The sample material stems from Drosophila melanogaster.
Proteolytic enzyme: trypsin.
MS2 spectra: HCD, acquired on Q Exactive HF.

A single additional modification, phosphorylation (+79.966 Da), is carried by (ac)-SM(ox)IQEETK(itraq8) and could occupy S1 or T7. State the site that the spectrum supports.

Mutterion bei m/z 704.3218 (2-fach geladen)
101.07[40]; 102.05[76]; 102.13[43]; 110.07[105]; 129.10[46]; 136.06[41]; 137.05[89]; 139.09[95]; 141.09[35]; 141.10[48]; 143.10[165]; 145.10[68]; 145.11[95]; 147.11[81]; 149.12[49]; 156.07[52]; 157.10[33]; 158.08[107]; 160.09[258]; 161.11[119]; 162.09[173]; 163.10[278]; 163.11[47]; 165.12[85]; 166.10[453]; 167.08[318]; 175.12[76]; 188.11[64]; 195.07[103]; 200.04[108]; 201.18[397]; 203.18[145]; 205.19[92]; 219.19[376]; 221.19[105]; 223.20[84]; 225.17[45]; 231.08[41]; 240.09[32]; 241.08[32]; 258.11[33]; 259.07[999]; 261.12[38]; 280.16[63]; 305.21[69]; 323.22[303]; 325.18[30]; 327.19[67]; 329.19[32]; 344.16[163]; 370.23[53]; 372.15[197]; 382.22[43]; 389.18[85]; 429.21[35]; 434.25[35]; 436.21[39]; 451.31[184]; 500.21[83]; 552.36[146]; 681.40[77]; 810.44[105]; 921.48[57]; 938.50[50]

It sits on S1: (ac)-S(ph)M(ox)IQEETK(itraq8). The fragment evidence, y_2 at 552.36, y_3 at 681.40 and y_4 at 810.44, agrees with S1 but not with T7.

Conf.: 0.99
Assignments: 451.31: y_1 +K(itraq8) | 552.36: y_2 +T | 681.40: y_3 +E | 810.44: y_4 +E | 938.50: y_5 +Q | 921.48: y_5-NH3 | 259.07: b_2-H3PO4 | 372.15: b_3-H3PO4 | 500.21: b_4-H3PO4 | 389.18: int. M(ox)IQ | 101.07: immonium Q | 102.05: immonium E | 305.21: tag ion